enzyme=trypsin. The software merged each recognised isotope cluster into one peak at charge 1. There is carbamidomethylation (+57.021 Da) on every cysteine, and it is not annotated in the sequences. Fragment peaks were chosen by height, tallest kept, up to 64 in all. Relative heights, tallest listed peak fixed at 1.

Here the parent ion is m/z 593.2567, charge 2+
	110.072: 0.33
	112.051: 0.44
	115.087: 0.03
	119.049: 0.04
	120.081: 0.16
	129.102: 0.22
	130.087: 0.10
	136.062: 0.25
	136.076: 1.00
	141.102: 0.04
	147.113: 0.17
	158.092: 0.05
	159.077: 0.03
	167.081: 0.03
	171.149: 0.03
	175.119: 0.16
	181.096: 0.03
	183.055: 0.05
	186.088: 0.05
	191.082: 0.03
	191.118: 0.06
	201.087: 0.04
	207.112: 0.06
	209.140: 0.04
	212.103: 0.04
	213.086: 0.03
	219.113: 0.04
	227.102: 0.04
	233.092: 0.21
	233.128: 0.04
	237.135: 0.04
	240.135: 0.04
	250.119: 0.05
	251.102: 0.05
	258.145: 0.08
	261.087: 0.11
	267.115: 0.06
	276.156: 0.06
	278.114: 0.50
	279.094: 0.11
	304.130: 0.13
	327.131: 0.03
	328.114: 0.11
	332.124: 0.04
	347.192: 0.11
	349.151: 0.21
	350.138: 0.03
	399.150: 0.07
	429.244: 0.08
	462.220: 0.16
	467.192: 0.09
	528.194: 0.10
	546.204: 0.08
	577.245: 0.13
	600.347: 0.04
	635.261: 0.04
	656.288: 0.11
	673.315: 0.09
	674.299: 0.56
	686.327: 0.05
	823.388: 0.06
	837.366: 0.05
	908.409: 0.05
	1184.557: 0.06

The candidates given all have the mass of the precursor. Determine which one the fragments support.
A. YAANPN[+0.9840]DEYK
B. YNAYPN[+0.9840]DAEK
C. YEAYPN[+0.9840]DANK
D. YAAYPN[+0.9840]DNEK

Best fit: B
The b and y ion matches total 1 for A, 10 for B, 1 for C and 2 for D.

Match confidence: 99%
Fragment matches:
y1 147.11
y2 276.16
y3 347.19
y4 462.22
y5 577.25
y6 674.30
y7 837.37
y8 908.41
b2 278.11
b3 349.15
y1-H2O 129.10
y1-NH3 130.09
y2-H2O 258.15
y6-H2O 656.29
b2-NH3 261.09
b3-NH3 332.12
a2 250.12
int(NA-CO) 158.09
int(NA) 186.09
int(AE) 201.09
int(PN[+0.9840]) 213.09
int(PN[+0.9840]D) 328.11
int(PN[+0.9840]DA) 399.15
int(PN[+0.9840]DAE) 528.19
imm Y 136.08